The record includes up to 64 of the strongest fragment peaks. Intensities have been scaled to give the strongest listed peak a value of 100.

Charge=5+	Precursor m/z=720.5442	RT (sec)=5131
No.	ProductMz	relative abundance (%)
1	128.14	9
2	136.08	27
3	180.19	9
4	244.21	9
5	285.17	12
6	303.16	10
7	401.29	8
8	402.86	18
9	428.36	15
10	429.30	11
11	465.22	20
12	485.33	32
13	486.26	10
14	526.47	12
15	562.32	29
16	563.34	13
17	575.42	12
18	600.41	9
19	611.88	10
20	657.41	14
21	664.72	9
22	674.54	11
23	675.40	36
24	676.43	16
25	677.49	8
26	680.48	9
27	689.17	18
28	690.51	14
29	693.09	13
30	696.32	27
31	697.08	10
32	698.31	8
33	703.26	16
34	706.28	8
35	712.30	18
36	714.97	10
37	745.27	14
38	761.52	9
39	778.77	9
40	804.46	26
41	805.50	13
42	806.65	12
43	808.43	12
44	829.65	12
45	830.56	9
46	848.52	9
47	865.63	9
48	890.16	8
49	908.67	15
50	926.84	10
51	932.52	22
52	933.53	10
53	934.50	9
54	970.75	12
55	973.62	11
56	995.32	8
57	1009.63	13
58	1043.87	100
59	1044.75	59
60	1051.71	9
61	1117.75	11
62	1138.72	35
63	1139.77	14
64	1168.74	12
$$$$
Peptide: HPDDPLEQYGLTM[Oxidation]PDFDNLLDKYQHDPQIK (confidence 0.99)
Modified residues: oxidation on M13 | Elemental formula: C160H236N40O53S | Precursor mass error: +3.4 ppm | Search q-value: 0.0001 | Protein's organism: Toxoplasma gondii | Stretches of unproven order: H1-D4, Y9-M13, D15-N18, L20-Y23, Q24-H25, P27-K30
Fragment annotation: 485.33 y4, 600.41 y5, 865.63 y7, 693.09 y11^2+, 995.32 y16^2+, 1043.87 y17^2+, 890.16 y22^3+, 465.22 b4, 562.32 b5, 675.40 b6, 804.46 b7, 402.86 b7^2+, 932.52 b8, 1051.71 b18^2+, 848.52 y7-NH3, 1138.72 y9-H2O, 657.41 b6-H2O, 136.08 Imm-Y, 486.26 y4 13C, 563.34 b5 13C, 676.43 b6 13C, 805.50 b7 13C, 933.53 b8 13C, 1139.77 y9-H2O 13C

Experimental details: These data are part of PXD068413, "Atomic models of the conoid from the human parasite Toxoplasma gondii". Sample from Toxoplasma gondii. Proteolysis: trypsin. The measurements were made on Orbitrap Eclipse. The fragment scans are low resolution (about ±0.5 m/z).